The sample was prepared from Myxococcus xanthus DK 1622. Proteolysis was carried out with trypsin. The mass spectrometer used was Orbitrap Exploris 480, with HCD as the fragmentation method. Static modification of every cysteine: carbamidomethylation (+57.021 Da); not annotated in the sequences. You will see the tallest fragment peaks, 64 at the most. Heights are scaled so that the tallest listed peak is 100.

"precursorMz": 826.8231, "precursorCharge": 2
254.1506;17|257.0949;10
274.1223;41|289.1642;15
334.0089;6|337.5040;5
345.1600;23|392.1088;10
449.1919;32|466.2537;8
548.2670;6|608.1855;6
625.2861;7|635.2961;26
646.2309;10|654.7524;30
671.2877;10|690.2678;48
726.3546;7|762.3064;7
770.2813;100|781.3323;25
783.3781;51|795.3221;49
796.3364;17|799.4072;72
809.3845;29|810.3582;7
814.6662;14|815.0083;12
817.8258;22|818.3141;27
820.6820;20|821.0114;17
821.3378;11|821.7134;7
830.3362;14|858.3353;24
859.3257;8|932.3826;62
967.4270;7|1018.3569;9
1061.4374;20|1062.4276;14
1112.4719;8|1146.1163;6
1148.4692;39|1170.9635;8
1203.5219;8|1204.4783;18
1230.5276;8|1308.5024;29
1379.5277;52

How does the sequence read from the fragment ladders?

The precursor sits at m/z 826.8231 with charge 2+, so the neutral mass is 1651.632 Da.

The y series is read from the C-terminus and starts from water plus a proton (19.018):
y ion 289.1642: +270.1464 = tentatively N + R, order unknown
y ion 449.1919: +160.0277 = C(+57.02)
y ion 548.2670: +99.0751 = V
y ion 635.2961: +87.0291 = S
y ion 795.3221: +160.0260 = C(+57.02)
y ion 932.3826: +137.0605 = H
y ion 1061.4374: +129.0548 = E
y ion 1148.4692: +87.0318 = S
y ion 1308.5024: +160.0332 = C(+57.02)
y ion 1379.5277: +71.0253 = A
What remains between the final y ion and the whole peptide (MH+)? 273.11 = tentatively C(+57.02) + L/I, or S + W, order unknown

Reading the b ions from the N-terminus, with a proton (1.007) as the start:
b2 274.1223: +273.1150 = tentatively C(+57.02) + L/I, or S + W, order unknown
b3 345.1600: +71.0377 = A
b ion 858.3353: +513.1753 = a gap, left open
b ion 1018.3569: +160.0216 = C(+57.02)

Partial sequence: <gap 273.1150>ACSEHCSVC<gap 270.1464>.

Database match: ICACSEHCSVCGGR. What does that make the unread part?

The gap of 273.1150 is IC(cam), calculated 273.115.
The gap of 270.1464 is GGR, calculated 270.144.
The whole peptide comes to 1651.632 Da, against 1651.632 measured.

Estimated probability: 99%
Marked peaks: b2 at 274.1223 | y3 at 289.1642 | b3 at 345.1600 | int(CAC) at 392.1088 | y4 at 449.1919 | y5 at 548.2670 | y6 at 635.2961 | y11-NH3(2+) at 646.2309 | y11(2+) at 654.7524 | y12(2+) at 690.2678 | y13(2+) at 770.2813 | y7 at 795.3221 | precursor-H2O(2+) at 817.8258 | precursor-NH3(2+) at 818.3141 | a7 at 830.3362 | b7 at 858.3353 | y8 at 932.3826 | b8 at 1018.3569 | y9 at 1061.4374 | y10 at 1148.4692 | b10 at 1204.4783 | y11 at 1308.5024 | y12 at 1379.5277